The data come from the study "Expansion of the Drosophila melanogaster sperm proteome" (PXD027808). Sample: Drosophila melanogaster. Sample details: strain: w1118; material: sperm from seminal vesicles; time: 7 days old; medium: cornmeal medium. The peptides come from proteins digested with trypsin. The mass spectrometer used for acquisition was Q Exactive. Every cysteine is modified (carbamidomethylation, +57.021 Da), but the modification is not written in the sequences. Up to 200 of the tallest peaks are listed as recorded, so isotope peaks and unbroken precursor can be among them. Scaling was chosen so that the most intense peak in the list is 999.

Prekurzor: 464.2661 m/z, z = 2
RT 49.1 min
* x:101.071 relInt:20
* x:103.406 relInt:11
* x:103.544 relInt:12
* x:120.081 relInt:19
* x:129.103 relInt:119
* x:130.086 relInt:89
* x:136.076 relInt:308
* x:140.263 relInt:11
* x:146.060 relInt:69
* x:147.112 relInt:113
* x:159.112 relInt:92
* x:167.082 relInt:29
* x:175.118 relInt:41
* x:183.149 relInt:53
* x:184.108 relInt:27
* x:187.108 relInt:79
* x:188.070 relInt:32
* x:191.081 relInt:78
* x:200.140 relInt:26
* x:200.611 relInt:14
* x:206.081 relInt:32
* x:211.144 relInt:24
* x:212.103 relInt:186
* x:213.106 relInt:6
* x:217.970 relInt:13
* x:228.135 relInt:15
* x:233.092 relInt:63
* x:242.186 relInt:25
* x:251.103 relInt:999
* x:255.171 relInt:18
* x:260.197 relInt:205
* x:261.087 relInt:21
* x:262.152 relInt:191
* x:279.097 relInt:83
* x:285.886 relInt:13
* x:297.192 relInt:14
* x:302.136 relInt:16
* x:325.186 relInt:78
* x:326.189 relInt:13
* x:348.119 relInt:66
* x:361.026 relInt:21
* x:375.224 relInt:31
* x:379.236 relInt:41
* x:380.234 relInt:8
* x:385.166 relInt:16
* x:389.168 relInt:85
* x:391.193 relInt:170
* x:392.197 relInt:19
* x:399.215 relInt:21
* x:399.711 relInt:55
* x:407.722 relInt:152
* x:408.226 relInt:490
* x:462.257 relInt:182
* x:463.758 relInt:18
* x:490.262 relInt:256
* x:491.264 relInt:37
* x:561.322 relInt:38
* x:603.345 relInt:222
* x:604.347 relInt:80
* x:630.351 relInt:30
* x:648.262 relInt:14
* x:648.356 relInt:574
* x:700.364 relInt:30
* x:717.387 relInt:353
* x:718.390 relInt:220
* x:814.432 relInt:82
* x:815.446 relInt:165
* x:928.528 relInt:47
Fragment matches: 175.118 is y1 | 183.149 is a2 | 211.144 is b2 | 262.152 is y2 | 297.192 is a3 | 325.186 is b3 | 326.189 is b3 iso1 | 391.193 is y3 | 392.197 is y3 iso1 | 399.215 is y7-NH3^2+ | 407.722 is y7^2+ | 490.262 is y4 | 491.264 is y4 iso1 | 603.345 is y5 | 604.347 is y5 iso1 | 700.364 is y6-NH3 | 717.387 is y6 | 718.390 is y6 iso1 | 814.432 is y7
Sequences that fit:
#1 LPNLVESR	secure
Calculated monoisotopic mass: 926.5185 Da
Precursor mass error: -1.0 ppm
Explained intensity: 30%
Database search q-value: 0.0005
Order not shown by the fragments: none
Looks chimeric with: DYSVSDLK, charge 2, m/z 463.73; its peaks: 147.112 is y1 | 260.197 is y2 | 279.097 is b2 | 375.224 is y3 | 462.257 is y4 | 561.322 is y5 | 648.356 is y6